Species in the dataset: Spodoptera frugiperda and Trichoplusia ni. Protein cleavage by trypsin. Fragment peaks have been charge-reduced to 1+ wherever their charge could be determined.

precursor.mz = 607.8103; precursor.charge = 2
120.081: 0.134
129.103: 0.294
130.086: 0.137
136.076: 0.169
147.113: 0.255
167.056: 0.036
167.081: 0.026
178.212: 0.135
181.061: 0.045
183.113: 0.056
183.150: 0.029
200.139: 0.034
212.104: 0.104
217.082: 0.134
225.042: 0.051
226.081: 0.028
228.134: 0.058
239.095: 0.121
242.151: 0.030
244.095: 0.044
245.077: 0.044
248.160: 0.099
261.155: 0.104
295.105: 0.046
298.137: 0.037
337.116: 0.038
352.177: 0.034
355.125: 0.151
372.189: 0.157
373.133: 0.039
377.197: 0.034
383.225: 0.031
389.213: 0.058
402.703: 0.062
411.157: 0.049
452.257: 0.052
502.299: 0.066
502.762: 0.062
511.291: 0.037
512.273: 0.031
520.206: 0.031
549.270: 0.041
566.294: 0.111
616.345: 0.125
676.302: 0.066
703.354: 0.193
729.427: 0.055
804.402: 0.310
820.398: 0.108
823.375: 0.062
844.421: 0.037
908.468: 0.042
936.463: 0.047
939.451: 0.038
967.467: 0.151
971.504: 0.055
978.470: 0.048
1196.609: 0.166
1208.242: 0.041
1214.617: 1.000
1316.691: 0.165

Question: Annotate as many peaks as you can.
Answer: 147.113 [y1] | 248.160 [y2] | 452.257 [y4] | 566.294 [y5] | 703.354 [y6] | 352.177 [y6^2+] | 804.402 [y7] | 402.703 [y7^2+] | 502.762 [y9^2+] | 298.137 [b3] | 512.273 [b5] | 820.398 [b8] | 967.467 [b9] | 129.103 [y1-H2O] | 130.086 [y1-NH3] | 549.270 [y5-NH3] | 183.113 [a2] | 1214.617 [prec] | 120.081 [Imm-F]

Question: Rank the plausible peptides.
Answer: (pyro)-QVSLTHNGFTK (near certain, 99%)